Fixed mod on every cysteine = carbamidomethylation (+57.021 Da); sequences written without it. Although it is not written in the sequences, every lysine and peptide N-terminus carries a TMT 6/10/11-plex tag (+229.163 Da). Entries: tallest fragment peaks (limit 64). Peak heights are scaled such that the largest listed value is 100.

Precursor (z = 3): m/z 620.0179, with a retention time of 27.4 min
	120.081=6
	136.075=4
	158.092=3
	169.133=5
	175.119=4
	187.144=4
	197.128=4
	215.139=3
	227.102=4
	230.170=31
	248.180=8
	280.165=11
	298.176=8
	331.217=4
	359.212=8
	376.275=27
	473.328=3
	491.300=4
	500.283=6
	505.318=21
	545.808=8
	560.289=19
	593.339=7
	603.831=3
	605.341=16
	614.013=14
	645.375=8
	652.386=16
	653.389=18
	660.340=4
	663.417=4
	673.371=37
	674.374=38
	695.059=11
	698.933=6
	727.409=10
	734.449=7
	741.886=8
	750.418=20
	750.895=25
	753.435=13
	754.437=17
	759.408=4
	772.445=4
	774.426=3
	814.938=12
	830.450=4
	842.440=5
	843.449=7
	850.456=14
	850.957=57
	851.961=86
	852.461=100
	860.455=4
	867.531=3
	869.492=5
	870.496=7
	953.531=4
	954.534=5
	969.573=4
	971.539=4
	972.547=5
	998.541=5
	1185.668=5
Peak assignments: none
Top candidate: unassigned
Observed mass: 1857.032 Da

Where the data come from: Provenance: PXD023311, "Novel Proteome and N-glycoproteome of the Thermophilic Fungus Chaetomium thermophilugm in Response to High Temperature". Source species: Thermochaetoides thermophila. Sample conditions: strain: CGMCC 3.17990; material: mycelium; medium: CCM medium; time: 3 days growth; temperature: 30, 50 and 55 °C mixed in one TMT set; fraction: 5. Digested with trypsin. MS instrument: Q Exactive Plus | fragmentation: HCD.